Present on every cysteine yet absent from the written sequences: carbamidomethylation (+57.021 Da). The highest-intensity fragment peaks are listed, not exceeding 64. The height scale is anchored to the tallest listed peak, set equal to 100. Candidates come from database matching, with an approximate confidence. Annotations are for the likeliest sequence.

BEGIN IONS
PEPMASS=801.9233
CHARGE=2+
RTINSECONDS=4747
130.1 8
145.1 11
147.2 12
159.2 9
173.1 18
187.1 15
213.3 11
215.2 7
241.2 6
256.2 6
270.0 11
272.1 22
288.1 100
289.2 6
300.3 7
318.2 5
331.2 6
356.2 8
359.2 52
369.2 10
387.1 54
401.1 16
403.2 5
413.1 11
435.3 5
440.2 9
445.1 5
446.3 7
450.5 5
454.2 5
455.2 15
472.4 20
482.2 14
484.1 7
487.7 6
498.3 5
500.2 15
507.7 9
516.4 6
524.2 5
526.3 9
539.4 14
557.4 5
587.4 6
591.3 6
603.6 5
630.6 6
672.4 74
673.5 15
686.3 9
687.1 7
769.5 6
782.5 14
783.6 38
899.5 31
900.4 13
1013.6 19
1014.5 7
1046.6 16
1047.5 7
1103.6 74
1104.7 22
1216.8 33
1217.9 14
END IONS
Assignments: y1+ +K = 147.2; y3+ +AL = 331.2; y4+ +D = 446.3; y6+ +PE = 672.4; y7++ +Q = 401.1; y8+ +V = 899.5; y8++ = 450.5; y9+ +F = 1046.6; y10+ +G = 1103.6; y11+ +L = 1216.8; b2+ +TA = 173.1; b3+ +D = 288.1; b4+ +V = 387.1; b5+ +L = 500.2; y1-NH3+ = 130.1; y7-H2O+ = 782.5; b3-H2O+ = 270.0; b4-H2O+ = 369.2; b5-H2O+ = 482.2; b6-H2O+ = 539.4; b7-H2O+ = 686.3; a2+ = 145.1; a4+ = 359.2; a5+ = 472.4; y6+ isotope = 673.5; y8+ isotope = 900.4; y9+ isotope = 1047.5; y10+ isotope = 1104.7; y11+ isotope = 1217.9
Possible sequences: {"TADVLGFVQPEDALK": 0.99}
Monoisotopic mass: 1601.8301 Da
Precursor mass error: +1.2 ppm
Bond coverage: 11 of 14
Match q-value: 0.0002
Stretches of unproven order: T1-A2, P10-E11, A13-L14

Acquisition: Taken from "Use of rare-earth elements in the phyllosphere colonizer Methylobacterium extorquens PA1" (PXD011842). The sample material stems from Methylorubrum extorquens PA1. Experimental condition: strain: PA1; material: bacterial cells. Proteins were proteolysed with trypsin. MS instrument: Orbitrap Fusion | fragmentation: HCD. Fragments were measured at unit resolution, so match them within 0.5 m/z.